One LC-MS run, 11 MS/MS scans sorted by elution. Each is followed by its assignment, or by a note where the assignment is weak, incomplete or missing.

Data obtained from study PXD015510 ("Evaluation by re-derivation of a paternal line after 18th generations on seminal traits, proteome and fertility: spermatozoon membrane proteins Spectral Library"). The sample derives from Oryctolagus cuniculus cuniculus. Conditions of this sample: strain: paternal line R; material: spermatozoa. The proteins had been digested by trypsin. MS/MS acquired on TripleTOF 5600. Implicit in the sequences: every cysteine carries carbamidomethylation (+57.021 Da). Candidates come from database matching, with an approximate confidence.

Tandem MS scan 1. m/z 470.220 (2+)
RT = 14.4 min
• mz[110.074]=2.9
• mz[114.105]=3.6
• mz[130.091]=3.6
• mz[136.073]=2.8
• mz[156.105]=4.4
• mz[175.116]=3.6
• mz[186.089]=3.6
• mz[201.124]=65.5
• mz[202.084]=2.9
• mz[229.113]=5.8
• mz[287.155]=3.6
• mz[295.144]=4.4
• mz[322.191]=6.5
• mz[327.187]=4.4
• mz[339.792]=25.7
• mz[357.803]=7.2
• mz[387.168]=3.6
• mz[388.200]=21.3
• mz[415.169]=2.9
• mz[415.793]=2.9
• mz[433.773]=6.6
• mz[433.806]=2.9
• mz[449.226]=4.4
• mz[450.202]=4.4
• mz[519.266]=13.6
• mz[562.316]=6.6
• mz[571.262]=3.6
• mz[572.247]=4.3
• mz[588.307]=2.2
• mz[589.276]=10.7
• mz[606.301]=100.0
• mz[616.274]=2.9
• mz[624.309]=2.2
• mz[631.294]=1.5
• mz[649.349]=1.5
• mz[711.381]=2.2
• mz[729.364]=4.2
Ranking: no confident match

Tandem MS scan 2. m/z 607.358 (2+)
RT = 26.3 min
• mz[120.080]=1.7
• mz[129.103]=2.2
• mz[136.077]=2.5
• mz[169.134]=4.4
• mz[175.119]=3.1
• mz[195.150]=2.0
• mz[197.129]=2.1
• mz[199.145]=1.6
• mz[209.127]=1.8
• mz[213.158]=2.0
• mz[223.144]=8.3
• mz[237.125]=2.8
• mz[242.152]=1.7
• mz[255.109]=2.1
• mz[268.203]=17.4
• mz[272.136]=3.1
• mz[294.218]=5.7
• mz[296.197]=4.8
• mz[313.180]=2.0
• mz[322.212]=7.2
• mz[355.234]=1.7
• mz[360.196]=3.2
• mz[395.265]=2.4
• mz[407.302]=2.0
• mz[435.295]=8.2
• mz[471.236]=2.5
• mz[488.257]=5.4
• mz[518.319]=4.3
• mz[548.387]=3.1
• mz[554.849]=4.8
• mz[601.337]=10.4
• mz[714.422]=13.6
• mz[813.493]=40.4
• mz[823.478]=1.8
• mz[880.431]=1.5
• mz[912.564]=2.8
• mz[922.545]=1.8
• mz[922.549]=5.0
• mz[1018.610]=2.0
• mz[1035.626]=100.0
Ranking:
- GWKKILQANR (very likely)
Molecular formula: C55H92N18O13; Residues the ladder does not order: G1-K4, A8-N9
Labelled peaks:
175.12: y1
272.14: y2-NH3
360.20: y3
471.24: y4-NH3
488.26: y4
601.34: y5
714.42: y6

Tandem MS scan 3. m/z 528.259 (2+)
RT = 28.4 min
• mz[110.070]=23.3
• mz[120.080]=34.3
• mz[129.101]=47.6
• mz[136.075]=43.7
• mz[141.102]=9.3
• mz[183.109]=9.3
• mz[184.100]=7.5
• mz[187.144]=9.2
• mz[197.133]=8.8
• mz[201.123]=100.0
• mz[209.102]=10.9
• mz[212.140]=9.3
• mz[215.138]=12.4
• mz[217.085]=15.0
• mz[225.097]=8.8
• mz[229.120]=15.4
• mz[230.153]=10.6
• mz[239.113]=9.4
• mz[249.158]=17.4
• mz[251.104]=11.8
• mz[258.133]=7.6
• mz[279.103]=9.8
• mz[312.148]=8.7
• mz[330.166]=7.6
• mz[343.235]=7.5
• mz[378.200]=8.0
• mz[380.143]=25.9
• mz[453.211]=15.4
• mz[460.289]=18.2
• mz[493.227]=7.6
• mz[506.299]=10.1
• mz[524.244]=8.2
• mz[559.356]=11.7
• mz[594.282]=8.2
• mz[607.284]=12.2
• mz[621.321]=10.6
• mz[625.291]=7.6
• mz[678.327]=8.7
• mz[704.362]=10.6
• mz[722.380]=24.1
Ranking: no reliable match

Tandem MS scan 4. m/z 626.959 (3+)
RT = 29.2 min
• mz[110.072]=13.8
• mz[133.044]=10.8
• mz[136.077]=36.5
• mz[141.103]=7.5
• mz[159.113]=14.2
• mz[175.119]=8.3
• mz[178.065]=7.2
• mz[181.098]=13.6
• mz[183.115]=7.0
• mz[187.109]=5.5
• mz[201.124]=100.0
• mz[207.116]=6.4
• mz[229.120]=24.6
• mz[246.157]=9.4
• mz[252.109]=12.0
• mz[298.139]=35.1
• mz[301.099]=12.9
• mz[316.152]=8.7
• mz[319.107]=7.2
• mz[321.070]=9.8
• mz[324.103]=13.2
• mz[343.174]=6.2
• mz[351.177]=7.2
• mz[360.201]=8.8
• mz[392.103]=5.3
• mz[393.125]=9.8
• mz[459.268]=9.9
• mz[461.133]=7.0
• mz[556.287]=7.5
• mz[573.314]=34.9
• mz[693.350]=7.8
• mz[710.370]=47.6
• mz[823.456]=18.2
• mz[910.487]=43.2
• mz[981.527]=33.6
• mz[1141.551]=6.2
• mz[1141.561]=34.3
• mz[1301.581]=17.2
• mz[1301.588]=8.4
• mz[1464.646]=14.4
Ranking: unknown

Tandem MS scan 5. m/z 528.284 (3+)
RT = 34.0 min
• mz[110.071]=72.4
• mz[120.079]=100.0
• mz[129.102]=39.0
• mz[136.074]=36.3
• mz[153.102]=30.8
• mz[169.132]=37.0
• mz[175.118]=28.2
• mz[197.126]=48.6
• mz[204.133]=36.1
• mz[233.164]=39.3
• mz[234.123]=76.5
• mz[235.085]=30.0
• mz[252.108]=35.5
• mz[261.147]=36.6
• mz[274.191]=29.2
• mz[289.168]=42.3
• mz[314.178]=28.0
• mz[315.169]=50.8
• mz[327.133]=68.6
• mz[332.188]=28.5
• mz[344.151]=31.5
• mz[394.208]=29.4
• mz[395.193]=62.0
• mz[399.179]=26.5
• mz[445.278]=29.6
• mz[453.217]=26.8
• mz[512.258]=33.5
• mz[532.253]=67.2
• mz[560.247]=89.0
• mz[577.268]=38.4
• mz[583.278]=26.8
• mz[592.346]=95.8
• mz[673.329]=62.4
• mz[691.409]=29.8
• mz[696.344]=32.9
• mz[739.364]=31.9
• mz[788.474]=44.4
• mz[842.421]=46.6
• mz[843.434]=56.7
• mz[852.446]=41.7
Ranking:
- NHFLVIGQAVDDVR (toss-up)
Labelled peaks:
110.07: imm(H)
120.08: imm(F)
175.12: y1
235.09: b2-NH3
252.11: b2
274.19: y2
399.18: b3
512.26: b4
696.34: b13-NH3²⁺

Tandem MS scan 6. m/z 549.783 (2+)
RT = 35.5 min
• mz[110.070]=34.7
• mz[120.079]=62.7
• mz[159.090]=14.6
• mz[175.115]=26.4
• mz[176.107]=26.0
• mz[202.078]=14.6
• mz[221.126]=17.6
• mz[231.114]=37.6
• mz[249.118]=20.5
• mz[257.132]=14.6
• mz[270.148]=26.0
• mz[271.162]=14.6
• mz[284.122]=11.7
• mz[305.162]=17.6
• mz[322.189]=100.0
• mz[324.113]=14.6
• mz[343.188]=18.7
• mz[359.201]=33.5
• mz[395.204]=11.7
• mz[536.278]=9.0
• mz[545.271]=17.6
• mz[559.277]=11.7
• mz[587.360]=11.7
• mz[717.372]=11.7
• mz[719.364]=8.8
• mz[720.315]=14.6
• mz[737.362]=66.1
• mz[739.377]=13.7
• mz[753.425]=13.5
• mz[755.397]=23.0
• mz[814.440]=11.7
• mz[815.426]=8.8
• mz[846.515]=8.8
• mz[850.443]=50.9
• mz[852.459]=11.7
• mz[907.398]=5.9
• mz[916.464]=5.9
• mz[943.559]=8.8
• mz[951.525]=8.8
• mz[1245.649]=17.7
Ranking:
- FTINSVDFR (very likely)
Molecular formula: C50H75N13O15; Residues the ladder does not order: F1-T2, N4-S5, V6-D7, F8-R9
Labelled peaks:
120.08: imm(F)
221.13: a2
231.11: b2-H2O
305.16: y2-NH3
322.19: y2
536.28: y4
545.27: b5-H2O
737.36: y6
850.44: y7

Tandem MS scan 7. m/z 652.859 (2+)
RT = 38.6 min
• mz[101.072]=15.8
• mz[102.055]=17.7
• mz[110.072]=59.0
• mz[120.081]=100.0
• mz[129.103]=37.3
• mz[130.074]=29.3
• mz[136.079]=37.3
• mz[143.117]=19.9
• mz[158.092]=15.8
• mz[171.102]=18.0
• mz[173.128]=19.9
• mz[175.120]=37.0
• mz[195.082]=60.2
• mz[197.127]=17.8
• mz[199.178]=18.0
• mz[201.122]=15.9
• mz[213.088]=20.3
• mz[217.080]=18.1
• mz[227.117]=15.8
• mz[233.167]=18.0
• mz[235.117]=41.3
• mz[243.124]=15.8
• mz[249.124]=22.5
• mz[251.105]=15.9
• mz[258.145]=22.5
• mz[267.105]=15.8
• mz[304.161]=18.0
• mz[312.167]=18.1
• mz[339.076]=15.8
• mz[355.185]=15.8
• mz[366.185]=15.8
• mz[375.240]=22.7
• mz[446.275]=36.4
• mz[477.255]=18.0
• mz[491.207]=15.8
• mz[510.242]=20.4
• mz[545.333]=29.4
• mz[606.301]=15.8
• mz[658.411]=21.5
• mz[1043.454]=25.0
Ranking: none found

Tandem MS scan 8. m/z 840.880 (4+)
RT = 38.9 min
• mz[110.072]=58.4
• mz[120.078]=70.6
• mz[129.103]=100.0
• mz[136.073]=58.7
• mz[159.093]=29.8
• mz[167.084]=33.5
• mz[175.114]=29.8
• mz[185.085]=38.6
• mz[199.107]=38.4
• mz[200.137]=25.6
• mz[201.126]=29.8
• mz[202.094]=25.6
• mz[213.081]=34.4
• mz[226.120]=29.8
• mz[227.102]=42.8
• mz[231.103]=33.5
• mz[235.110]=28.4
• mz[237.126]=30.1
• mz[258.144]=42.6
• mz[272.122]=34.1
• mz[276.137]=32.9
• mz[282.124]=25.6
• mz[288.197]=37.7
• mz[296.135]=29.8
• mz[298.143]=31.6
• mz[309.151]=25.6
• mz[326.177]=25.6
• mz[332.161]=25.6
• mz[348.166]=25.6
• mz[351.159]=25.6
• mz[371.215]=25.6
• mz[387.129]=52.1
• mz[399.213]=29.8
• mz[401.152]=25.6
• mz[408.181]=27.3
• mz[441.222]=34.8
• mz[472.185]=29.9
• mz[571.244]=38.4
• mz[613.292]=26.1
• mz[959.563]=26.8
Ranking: no reliable match

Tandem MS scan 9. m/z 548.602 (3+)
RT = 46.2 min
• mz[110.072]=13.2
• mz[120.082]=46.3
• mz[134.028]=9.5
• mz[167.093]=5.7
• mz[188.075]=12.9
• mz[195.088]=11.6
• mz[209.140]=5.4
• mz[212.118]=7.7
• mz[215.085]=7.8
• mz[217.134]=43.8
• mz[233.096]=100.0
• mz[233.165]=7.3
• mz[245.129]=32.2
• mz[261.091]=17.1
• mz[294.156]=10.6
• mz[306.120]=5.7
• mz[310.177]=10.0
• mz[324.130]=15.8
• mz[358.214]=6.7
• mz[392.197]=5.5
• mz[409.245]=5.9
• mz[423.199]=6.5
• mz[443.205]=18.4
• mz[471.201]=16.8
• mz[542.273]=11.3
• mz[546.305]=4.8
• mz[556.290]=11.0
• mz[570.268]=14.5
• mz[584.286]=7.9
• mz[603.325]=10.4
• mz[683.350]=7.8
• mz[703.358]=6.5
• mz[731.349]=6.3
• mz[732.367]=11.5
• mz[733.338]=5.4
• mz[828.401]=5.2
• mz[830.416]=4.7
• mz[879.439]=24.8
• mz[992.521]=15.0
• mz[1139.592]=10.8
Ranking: unassigned

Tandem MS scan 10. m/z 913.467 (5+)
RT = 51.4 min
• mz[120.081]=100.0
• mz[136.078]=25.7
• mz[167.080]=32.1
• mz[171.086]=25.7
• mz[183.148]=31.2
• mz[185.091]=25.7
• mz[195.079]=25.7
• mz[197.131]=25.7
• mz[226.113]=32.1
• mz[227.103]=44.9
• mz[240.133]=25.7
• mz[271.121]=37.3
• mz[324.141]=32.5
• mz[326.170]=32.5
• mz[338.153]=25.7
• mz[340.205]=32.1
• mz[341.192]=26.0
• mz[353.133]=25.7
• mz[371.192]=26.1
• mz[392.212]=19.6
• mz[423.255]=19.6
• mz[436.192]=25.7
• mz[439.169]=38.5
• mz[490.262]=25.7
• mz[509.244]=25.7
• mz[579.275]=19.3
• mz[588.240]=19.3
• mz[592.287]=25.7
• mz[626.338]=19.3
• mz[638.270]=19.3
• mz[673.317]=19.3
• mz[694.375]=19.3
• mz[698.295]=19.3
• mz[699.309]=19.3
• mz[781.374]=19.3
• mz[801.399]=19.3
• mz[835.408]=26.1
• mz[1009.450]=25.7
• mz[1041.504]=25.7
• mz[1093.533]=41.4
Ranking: unidentified

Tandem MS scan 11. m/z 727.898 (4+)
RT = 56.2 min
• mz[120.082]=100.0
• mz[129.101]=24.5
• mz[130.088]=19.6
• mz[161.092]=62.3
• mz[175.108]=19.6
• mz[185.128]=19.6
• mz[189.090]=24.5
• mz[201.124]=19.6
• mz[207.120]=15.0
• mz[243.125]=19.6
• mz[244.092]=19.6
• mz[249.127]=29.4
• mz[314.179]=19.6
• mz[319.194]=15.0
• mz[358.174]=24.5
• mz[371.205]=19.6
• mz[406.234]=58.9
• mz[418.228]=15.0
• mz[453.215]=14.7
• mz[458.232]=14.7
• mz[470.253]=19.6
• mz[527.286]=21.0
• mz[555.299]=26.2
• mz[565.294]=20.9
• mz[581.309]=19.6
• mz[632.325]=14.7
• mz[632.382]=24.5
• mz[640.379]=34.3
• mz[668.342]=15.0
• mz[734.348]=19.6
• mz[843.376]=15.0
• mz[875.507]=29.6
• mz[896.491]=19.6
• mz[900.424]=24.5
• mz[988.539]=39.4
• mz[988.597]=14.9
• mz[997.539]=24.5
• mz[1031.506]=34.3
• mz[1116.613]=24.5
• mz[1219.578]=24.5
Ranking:
- TSFTDVRDPSLILAEFKLENILSTAK (toss-up)
Labelled peaks:
120.08: imm(F)
129.10: y1-H2O
130.09: y1-NH3
161.09: a2
189.09: b2
201.12: y2-NH3
319.19: y3
371.21: internal-DVR
406.23: y4
1219.58: b11